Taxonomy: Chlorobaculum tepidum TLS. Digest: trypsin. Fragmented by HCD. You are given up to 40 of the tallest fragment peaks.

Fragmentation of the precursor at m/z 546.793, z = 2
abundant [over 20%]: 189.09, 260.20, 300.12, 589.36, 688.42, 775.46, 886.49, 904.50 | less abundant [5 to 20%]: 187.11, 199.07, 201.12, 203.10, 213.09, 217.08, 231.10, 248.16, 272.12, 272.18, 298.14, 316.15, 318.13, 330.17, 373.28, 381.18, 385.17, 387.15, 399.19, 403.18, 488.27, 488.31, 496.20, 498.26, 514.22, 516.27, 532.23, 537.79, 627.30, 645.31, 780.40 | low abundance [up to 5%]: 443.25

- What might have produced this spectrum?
  * STESVTDIIK: 0.99

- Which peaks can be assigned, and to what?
  187.11 → int. SV
189.09 → b(2)
199.07 → int. ES-H2O
201.12 → int. VT
203.10 → int. TE-CO
213.09 → int. TE-H2O
217.08 → int. ES
231.10 → int. TE
260.20 → y(2)
298.14 → int. ESV-H2O
300.12 → b(3)-H2O
316.15 → int. ESV
318.13 → b(3)
330.17 → int. TDI
373.28 → y(3)
387.15 → b(4)-H2O
403.18 → int. SVTD
443.25 → int. TDII
488.31 → y(4)
537.79 → prec-H2O++
589.36 → y(5)
688.42 → y(6)
775.46 → y(7)
886.49 → y(8)-H2O
904.50 → y(8)

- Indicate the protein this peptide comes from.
  Uncharacterized protein (CT1920, Q8KB69), residues 172 to 181.

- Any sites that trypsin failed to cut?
  Missed cleavages: none.